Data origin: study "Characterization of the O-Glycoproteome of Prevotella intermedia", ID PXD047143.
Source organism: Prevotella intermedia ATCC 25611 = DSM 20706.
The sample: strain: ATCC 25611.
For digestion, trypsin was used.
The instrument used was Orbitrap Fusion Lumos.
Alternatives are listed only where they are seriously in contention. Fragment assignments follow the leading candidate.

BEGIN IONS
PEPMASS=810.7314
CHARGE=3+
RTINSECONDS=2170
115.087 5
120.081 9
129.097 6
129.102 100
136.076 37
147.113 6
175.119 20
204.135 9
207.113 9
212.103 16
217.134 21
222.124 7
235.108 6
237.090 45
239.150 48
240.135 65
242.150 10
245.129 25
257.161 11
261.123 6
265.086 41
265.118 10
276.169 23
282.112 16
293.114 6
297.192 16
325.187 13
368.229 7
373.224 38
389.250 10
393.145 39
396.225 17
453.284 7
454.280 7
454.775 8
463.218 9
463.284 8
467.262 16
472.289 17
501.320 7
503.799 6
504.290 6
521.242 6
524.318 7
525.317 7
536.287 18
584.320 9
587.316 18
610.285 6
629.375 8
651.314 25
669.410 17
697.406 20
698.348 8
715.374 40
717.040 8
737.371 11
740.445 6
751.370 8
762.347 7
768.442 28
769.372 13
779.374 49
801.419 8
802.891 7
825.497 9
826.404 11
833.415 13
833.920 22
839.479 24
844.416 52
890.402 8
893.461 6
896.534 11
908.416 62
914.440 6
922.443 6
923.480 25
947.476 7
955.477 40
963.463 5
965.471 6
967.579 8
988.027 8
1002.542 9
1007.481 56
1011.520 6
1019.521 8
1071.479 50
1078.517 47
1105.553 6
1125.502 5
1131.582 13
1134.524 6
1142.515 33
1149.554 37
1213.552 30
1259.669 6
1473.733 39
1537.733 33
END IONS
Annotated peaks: 175.119 is y1 | 276.169 is y2 | 389.250 is y3 | 536.287 is y4 | 651.314 is y5 | 779.374 is y6 | 908.416 is y7 | 1071.479 is y8 | 1142.515 is y9 | 1213.552 is y10 | 1537.733 is y14 | 769.372 is y14 2+ | 833.415 is y15 2+ | 955.477 is y17 2+ | 1019.521 is y18 2+ | 265.086 is b2 | 393.145 is b3 | 521.242 is b4 | 261.123 is b4 2+ | 893.461 is b7 | 826.404 is b15 2+ | 472.289 is y4-CH4SO | 587.316 is y5-CH4SO | 715.374 is y6-CH4SO | 762.347 is y6-NH3 | 844.416 is y7-CH4SO | 890.402 is y7-H2O | 1007.481 is y8-CH4SO | 1078.517 is y9-CH4SO | 1149.554 is y10-CH4SO | 1473.733 is y14-CH4SO | 737.371 is y14-CH4SO 2+ | 801.419 is y15-CH4SO 2+ | 923.480 is y17-CH4SO 2+ | 1131.582 is y20-NH3 2+ | 237.090 is a2 | 212.103 is int PGG | 242.150 is int GIA | 325.187 is int PGGI | 373.224 is int KPF | 396.225 is int PGGIA | 467.262 is int PGGIAA | 501.320 is int KPFK | 584.320 is int PFKPGG | 120.081 is immonium F | 136.076 is immonium Y | 833.920 is y15 2+ 13C
Proposed peptide: C(+47.98)IQKPFKPGGIAAYEQDM(+15.99)LTR, probability 0.85
Modified residues: trioxidation on C1 and oxidation on M18
Calculated monoisotopic mass: 2429.1719 Da
Mass error: +0.2 ppm
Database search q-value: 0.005
Order not fixed by the main ion series: C1-I2, P5-F6, P8-I11